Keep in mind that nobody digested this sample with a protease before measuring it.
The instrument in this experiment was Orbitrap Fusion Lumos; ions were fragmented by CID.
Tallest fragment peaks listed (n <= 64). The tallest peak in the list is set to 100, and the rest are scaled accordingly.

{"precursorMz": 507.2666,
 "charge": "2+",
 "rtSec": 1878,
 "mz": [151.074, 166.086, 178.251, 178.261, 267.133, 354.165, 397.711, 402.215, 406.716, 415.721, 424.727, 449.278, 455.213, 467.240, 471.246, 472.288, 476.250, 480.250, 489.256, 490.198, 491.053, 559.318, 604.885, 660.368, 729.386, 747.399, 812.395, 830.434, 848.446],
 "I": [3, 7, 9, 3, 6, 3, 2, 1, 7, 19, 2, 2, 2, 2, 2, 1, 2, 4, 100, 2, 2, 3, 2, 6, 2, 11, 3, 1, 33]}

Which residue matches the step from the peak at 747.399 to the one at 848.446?
The interval measures 101.047 and matches threonine (T), residue mass 101.048.

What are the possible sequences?
RLTTSTSTF
Match probability: 99%

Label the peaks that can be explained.
848.446 is b8, 415.721 is b8-H2O²⁺, 747.399 is b7, 166.086 is y1, 660.368 is b6, 267.133 is y2, 354.165 is y3, 559.318 is b5, 729.386 is b7-H2O, 455.213 is y4, 424.727 is b8²⁺, 830.434 is b8-H2O, 472.288 is b4

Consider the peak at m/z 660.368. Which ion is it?
Peak m/z 660.368 -> b6: the first 6 residues (RLTTST), charge 1+.

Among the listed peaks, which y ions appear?
y1, y2, y3 and y4.